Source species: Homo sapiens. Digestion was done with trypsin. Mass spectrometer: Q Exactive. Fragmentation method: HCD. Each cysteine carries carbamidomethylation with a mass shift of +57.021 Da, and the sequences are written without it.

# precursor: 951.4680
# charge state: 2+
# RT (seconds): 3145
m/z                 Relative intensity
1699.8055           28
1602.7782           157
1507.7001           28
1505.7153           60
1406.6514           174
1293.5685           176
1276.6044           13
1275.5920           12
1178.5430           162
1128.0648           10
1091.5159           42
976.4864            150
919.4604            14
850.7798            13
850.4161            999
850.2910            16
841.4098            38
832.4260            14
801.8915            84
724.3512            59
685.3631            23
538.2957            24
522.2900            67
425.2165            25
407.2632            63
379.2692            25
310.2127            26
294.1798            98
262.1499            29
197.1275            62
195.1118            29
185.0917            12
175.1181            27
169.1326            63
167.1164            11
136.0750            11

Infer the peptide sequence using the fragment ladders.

The precursor ion at m/z 951.4680 carries charge 2+, so its neutral mass is 1900.921 Da.

y series (read from the C-terminus; start 19.018, water plus a proton):
y1 175.1181: +156.1003 = R
y2 262.1499: +87.0318 = S
y3 425.2165: +163.0666 = Y
y4 538.2957: +113.0792 = L/I
y5 685.3631: +147.0674 = F
y6 832.4260: +147.0629 = F
y7 919.4604: +87.0344 = S
y8 976.4864: +57.0260 = G
y9 1091.5159: +115.0295 = D
y10 1178.5430: +87.0271 = S
y11 1293.5685: +115.0255 = D
y12 1406.6514: +113.0829 = L/I
y13 1505.7153: +99.0639 = V
y14 1602.7782: +97.0629 = P
Interval from the last y ion to the full peptide (MH+): 299.15 = possibly L/I + W

The steps fix <gap 299.15>PVLDSDGSFFLYSR, where a mass stands for residues that they leave open. L = Leu or Ile.

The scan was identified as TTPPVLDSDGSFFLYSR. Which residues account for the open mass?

Gap 299.15 -> TTP (299.148)
Total: 1900.921 Da calculated, 1900.921 Da from the precursor.

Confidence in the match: secure
Assigned peaks: 136.0750 immonium Y, 167.1164 internal PP-28, 169.1326 internal PV-28, 175.1181 y1, 185.0917 b2-18, 195.1118 internal PP, 197.1275 internal PV, 262.1499 y2, 294.1798 internal PPV, 310.2127 internal PVL, 407.2632 internal PPVL, 425.2165 y3, 522.2900 internal PPVLD, 538.2957 y4, 685.3631 y5, 801.8915 y14^2, 832.4260 y6, 841.4098 y15-18^2, 850.4161 y15^2, 919.4604 y7, 976.4864 y8, 1091.5159 y9, 1178.5430 y10, 1293.5685 y11, 1406.6514 y12, 1505.7153 y13, 1602.7782 y14, 1699.8055 y15